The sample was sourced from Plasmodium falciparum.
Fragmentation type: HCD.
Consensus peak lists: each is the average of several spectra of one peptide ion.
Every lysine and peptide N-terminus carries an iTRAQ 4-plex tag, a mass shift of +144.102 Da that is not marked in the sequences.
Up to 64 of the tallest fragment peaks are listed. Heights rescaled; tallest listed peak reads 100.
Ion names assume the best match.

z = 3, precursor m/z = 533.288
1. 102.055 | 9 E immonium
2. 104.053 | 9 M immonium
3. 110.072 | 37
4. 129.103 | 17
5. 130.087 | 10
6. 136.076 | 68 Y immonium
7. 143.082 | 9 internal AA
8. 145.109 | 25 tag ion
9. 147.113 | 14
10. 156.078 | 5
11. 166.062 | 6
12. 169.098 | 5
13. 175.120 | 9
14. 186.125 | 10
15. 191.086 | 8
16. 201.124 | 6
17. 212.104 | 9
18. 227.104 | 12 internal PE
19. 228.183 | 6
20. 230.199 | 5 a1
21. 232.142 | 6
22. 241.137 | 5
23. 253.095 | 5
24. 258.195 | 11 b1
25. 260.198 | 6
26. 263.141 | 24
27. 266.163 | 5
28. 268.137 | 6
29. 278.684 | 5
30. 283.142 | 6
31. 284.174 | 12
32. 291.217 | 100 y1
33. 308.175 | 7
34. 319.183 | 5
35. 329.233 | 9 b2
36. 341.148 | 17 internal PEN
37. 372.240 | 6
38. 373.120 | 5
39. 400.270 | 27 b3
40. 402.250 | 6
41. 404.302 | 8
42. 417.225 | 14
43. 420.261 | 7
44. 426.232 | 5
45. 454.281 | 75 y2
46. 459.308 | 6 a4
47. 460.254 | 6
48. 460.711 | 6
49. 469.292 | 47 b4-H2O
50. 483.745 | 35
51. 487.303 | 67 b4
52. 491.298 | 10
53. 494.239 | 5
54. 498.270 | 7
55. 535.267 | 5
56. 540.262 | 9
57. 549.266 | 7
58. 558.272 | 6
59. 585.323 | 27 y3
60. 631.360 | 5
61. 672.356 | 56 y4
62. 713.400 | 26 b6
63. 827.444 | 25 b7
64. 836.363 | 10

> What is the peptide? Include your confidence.
LAASPENVSMYK (99%)

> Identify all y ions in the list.
y1, y2, y3 and y4.

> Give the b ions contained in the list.
b1, b2, b3, b4, b6 and b7.

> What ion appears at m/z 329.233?
Ion b2 is the peak at m/z 329.233: the first 2 residues (LA), charge 1+.